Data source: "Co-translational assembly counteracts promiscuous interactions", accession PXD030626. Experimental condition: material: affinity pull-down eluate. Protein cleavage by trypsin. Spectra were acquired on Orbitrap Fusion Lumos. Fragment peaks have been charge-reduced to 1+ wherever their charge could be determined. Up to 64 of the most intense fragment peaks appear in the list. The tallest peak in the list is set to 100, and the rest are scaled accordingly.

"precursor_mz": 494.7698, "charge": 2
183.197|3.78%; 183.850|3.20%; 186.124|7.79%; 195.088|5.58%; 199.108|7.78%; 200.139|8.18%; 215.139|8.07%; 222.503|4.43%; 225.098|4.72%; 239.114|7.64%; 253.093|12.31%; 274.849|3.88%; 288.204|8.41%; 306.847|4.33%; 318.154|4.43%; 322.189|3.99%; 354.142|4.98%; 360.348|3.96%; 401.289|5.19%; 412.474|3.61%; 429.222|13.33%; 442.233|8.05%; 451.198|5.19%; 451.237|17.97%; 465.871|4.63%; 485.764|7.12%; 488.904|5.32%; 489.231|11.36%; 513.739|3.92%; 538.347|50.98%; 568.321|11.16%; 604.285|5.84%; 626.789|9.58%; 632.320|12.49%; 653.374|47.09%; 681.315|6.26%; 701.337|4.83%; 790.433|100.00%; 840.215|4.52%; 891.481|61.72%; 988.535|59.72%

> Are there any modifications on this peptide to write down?
No, none.

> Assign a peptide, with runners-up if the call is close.
PTHDHIIR
Posterior probability: 99%

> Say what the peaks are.
199.108 (b(2)) | 225.098 (internal HD-CO) | 239.114 (internal TH) | 253.093 (internal HD) | 288.204 (y(2)) | 318.154 (b(3)-H2O) | 354.142 (internal THD) | 401.289 (y(3)) | 451.198 (b(4)) | 485.764 (precursor-H2O++) | 538.347 (y(4)) | 653.374 (y(5)) | 701.337 (b(6)) | 790.433 (y(6)) | 891.481 (y(7)) | 988.535 (precursor)

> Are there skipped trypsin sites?
Missed cleavages: none.

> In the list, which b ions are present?
b2, b4 and b6.

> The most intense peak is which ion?
At m/z 790.433: y(6), corresponding to the last 6 residues (HDHIIR), charge 1+.